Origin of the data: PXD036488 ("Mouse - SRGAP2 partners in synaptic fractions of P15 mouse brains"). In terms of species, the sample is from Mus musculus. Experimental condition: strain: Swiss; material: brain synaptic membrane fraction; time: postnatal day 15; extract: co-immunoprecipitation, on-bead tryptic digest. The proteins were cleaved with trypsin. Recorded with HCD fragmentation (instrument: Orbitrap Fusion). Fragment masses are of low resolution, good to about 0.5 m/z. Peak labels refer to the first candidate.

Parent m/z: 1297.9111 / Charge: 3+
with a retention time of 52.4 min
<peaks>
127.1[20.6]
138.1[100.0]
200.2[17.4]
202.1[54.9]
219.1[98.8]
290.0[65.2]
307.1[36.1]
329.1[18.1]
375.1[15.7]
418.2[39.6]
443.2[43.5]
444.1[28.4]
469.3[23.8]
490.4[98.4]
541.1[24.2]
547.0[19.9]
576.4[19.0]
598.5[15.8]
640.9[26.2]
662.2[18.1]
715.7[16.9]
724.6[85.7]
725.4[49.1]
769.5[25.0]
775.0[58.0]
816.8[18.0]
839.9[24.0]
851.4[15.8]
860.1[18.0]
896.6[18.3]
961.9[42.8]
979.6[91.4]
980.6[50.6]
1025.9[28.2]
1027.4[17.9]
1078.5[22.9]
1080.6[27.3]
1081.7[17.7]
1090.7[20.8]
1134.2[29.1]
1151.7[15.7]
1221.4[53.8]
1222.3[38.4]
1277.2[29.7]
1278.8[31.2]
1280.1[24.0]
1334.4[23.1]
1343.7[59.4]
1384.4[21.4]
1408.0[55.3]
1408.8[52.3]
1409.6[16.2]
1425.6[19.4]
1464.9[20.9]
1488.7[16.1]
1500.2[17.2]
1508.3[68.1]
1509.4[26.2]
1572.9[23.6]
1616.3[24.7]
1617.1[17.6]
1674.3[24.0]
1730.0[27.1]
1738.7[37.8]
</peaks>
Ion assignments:
ion	m/z
y4+	443.2
y7+ +GRL	769.5
y9+ +PL	979.6
y9++	490.4
y10+ +T	1080.6
y10++	541.1
y11+ +A	1151.7
y11++	576.4
y14++ +PAQ	724.6
y15++ +T	775.0
y18++ +EDE	961.9
y19++ +E	1025.9
y20++ +E	1090.7
y21++ +S	1134.2
y23++ +SS	1221.4
y24++ +D	1278.8
y26++ +EE	1408.0
b2+ +AM[Oxidation]	219.1
b3+ +A	290.0
b4+ +Q	418.2
b5+ +E	547.0
b6+ +D	662.2
b10+	1078.5
y2-H2O+	200.2
y3-NH3+	329.1
y9+ isotope	980.6
y10+ isotope	1081.7
Possible identities: {"AM[Oxidation]AQEDSESLEEDSSSEEEDETPAQATPLGRLPQAK": "firm, 99%"}
Error: -0.2 ppm | Share of listed intensity explained: 51% | Cleavages seen: 19 of 35 | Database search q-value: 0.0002 | Species: Mus musculus | Order not shown by the fragments: A1-M2, S7-L10, E19-E21, P23-Q25, P28-L29, G30-L32, P33-K36